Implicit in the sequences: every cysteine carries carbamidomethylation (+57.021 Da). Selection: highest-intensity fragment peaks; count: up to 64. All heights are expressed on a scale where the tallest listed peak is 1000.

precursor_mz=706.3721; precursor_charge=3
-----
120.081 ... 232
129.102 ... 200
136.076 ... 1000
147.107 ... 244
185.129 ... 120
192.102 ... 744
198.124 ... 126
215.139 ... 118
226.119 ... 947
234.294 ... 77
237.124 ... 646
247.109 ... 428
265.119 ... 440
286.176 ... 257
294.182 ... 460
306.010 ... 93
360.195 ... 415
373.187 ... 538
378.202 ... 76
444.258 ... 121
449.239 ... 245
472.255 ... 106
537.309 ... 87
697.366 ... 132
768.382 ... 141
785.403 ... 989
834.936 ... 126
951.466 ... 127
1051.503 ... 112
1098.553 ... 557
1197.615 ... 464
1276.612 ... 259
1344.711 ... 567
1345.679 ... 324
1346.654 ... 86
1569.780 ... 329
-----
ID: YTLAVPQFVFDEGLKDFK - 0.99
Mods: none
Formula: C102H149N21O28
Theoretical neutral mass: 2116.0881 Da
Mass error: +3.0 ppm
Matched intensity: 75%
Backbone bonds with an ion: 8 of 17
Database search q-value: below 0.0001
Taxon: Brucella abortus
Precursor neutral mass: 2116.094 Da
Order taken from the database: Y1-T2, P6-F8, F10-L14, K15-D16, F17-K18
Fragment matches:
ion	m/z
y2	294.182
y4	537.309
y9	1098.553
y10	1197.615
y13	1569.780
y13 2+	785.403
y14 2+	834.936
b2	265.119
b3	378.202
b4	449.239
y1-H2O	129.102
b2-H2O	247.109
b3-H2O	360.195
a2	237.124
LA internal	185.129
PQ-CO internal	198.124
TL internal	215.139
PQ internal	226.119
TLA internal	286.176
PQF internal	373.187
VPQF internal	472.255
Imm-F	120.081
Imm-Y	136.076

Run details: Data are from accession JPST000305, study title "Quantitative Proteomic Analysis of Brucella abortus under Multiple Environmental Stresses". Source species: Brucella abortus. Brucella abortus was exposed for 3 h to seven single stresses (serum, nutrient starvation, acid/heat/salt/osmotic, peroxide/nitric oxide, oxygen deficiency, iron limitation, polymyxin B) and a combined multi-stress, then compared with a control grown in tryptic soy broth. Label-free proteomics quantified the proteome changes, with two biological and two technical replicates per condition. Conditions of this sample: strain: 104-M; material: cells. Protease for the digest: trypsin. MS instrument: Q Exactive.